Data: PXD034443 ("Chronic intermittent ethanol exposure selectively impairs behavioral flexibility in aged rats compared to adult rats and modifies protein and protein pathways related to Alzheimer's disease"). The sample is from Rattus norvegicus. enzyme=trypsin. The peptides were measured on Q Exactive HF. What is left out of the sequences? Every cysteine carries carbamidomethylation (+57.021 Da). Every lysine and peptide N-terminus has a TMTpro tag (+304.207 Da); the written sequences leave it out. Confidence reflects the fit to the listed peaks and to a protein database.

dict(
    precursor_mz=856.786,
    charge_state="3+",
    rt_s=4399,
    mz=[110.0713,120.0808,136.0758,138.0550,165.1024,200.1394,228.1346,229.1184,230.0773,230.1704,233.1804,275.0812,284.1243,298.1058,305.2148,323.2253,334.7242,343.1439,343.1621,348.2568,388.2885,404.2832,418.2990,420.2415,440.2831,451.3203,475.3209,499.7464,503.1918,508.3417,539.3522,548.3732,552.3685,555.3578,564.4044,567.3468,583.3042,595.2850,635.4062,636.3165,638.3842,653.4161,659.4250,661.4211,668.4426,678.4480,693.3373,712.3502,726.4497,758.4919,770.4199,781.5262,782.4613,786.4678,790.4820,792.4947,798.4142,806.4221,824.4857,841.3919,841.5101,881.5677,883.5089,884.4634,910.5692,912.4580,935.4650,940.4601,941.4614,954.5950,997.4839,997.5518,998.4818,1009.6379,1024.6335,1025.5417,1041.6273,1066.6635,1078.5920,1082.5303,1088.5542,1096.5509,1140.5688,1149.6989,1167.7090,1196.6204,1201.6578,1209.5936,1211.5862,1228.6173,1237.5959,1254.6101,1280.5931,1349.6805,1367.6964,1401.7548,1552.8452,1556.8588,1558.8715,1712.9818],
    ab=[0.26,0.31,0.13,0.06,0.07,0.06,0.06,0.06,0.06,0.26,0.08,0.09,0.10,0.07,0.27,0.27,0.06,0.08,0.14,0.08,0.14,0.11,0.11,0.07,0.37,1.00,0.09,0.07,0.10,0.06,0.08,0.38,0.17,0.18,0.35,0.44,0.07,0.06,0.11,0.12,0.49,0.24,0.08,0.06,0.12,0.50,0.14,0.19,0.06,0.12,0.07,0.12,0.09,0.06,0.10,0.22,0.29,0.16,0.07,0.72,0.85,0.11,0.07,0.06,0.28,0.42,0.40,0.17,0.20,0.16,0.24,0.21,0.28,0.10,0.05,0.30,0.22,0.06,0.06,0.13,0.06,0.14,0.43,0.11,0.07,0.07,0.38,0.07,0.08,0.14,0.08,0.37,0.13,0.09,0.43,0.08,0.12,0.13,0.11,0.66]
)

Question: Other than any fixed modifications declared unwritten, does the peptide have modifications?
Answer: No modification to report.

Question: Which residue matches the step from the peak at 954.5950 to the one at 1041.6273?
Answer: The gap amounts to 87.0323; the matching residue is serine (S) at residue mass 87.0320.

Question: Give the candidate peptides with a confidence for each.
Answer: YVACGGLDNICSIYNLK (99%)

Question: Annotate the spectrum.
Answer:
  451.3203 y1
  564.4044 y2
  678.4480 y3
  841.5101 y4
  954.5950 y5
  1041.6273 y6
  1201.6578 y7
  567.3468 b2
  638.3842 b3
  798.4142 b4
  912.4580 b6
  1025.5417 b7
  1140.5688 b8
  1254.6101 b9
  1367.6964 b10
  661.4211 y3-NH3
  824.4857 y4-NH3
  1237.5959 b9-NH3
  1349.6805 b10-H2O
  440.2831 a1
  539.3522 a2
  770.4199 a4
  884.4634 a6
  997.5518 a7
  200.1394 internal NI-CO
  228.1346 internal NI
  229.1184 internal LD
  230.0773 internal DN
  275.0812 internal CGG
  343.1621 internal LDN
  503.1918 internal DNIC
  136.0758 immonium Y
  305.2148 tag ion

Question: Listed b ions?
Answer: b2, b3, b4, b6, b7, b8, b9 and b10.

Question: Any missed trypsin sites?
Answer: No site was missed.

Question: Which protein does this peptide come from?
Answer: Guanine nucleotide-binding protein subunit beta-4 (Gnb4, O35353), residues 111 to 127; the same sequence is also encoded elsewhere (other genes: 2).